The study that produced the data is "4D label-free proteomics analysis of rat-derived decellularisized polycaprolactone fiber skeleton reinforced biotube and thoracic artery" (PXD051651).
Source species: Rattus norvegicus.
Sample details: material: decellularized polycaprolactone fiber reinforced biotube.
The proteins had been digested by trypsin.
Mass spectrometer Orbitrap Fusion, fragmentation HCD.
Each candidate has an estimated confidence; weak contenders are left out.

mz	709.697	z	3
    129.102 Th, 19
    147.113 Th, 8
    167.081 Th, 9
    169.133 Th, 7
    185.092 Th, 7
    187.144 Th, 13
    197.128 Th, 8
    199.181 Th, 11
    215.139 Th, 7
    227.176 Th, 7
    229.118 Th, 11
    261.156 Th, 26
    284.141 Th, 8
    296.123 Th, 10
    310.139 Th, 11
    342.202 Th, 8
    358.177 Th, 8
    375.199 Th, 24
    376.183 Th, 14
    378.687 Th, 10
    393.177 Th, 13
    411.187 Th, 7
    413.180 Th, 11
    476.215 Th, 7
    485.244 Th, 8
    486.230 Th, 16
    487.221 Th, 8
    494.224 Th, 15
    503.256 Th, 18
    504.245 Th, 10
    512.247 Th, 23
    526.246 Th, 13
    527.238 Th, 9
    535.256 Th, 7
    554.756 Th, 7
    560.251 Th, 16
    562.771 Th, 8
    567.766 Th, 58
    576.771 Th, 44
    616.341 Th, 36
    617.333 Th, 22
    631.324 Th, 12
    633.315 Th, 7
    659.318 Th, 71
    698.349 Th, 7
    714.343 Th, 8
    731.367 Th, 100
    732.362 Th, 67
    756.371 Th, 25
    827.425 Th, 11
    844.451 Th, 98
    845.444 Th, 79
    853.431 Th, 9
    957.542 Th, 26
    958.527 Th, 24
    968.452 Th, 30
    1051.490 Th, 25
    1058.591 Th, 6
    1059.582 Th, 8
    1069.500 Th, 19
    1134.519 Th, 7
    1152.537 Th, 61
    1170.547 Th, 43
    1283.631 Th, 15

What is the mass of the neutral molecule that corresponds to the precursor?
In daltons, 2126.069, from (m/z − 1.00728) × 3.

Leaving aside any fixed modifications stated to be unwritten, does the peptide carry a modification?
No, none.

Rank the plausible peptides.
VPWEFPPDTTLLDLQNNK (very likely); else PVWEFPPDTTLLDLQNNK (long shot)
These differ by one swap of neighbours.

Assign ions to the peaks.
129.10  y1-H2O
147.11  y1
169.13  a2
187.14  int TL-CO
197.13  b2
199.18  int LL-CO
215.14  int TL
227.18  int LL
229.12  int LD
261.16  y2
284.14  int PW
310.14  int PPD
342.20  int LLD
375.20  y3
411.19  int PPDT
413.18  int PWE
485.24  y4-H2O
486.23  y4-NH3
503.26  y4
512.25  b4
560.25  int PWEF
616.34  y5
631.32  a5
659.32  b5
714.34  y6-NH3
731.37  y6
756.37  b6
827.43  y7-NH3
844.45  y7
853.43  b7
957.54  y8
968.45  b8
1051.49  b9-H2O
1058.59  y9
1069.50  b9
1152.54  b10-H2O
1170.55  b10
1283.63  b11

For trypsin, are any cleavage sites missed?
Missed cleavages: none.

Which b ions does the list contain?
b2, b4, b5, b6, b7, b8, b9, b10 and b11.

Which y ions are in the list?
y1, y2, y3, y4, y5, y6, y7, y8 and y9.